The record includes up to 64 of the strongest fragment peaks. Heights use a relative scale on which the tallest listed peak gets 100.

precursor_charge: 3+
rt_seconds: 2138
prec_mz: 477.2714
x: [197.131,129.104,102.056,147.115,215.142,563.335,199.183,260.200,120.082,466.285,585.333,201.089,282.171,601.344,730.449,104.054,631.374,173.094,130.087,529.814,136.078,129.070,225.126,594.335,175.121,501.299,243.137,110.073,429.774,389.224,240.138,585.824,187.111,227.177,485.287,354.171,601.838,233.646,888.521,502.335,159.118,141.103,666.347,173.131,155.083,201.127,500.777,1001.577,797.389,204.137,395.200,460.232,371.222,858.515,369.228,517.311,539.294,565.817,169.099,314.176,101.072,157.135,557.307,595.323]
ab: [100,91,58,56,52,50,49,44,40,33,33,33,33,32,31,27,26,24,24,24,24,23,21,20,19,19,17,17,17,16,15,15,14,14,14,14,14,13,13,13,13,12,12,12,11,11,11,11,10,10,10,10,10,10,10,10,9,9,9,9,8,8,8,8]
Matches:
  EIEAEKVELELK, probability 99%
Mods: none
Monoisotopic mass: 1428.7712 Da
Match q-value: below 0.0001
Organism: Homo sapiens
Precursor neutral mass: 1428.792 Da
Residues whose order the peaks leave open: E1-I2, A4-E5, L9-E10
Matched peaks:
m/z 147.115: y1
m/z 260.200: y2
m/z 502.335: y4
m/z 631.374: y5
m/z 730.449: y6
m/z 429.774: y7^2
m/z 529.814: y9^2
m/z 594.335: y10^2
m/z 243.137: b2
m/z 129.104: y1-18
m/z 130.087: y1-17
m/z 485.287: y8-18^2
m/z 585.333: y10-18^2
m/z 585.824: y10-17^2
m/z 225.126: b2-18
m/z 354.171: b3-18
m/z 102.056: a1
m/z 215.142: a2
m/z 314.176: internal-IEA

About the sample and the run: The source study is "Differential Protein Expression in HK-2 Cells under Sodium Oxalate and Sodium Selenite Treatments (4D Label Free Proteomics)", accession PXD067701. The origin of the sample is Homo sapiens. Sample details: strain: HK-2; material: cells. Protein digestion was performed with trypsin. Tandem mass spectra were obtained on Q Exactive by means of HCD fragmentation.